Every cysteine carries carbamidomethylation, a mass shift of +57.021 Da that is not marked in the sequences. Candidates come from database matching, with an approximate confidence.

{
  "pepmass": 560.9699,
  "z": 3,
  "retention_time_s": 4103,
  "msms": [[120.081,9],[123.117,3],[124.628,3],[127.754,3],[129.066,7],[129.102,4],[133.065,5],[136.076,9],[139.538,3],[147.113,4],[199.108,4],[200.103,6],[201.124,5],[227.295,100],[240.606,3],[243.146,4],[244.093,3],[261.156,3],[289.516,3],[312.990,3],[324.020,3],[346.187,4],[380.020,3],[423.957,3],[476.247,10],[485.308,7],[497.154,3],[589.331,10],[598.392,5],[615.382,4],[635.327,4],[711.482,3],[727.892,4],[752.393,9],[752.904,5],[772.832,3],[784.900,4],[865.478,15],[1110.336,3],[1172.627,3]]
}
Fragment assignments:
147.11: y1 +K
261.16: y2 +N
476.25: y4 +SQ
589.33: y5 +L
752.39: y6 +Y
865.48: y7 +L
129.07: b2 +GA
200.10: b3 +A
129.10: y1-18
243.15: y2-18
120.08: immonium F
136.08: immonium Y
Peptide candidates:
1. GAAASPTFLLYLSQNK, 0.99
Error: -0.2 ppm; Explained intensity: 32%; Protein: T-cell surface glycoprotein CD8 alpha chain (CD8A, P01732); Taxon: Homo sapiens; Measured neutral mass: 1679.888 Da; Stretches of unproven order: G1-A2, A4-L9, S13-Q14

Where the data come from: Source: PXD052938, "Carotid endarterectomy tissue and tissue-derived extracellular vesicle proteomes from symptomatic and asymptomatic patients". The sample under study is from Homo sapiens. Proteolytic enzyme: trypsin. The peptide ions were fragmented by HCD; the mass spectrometer was Orbitrap Exploris 480.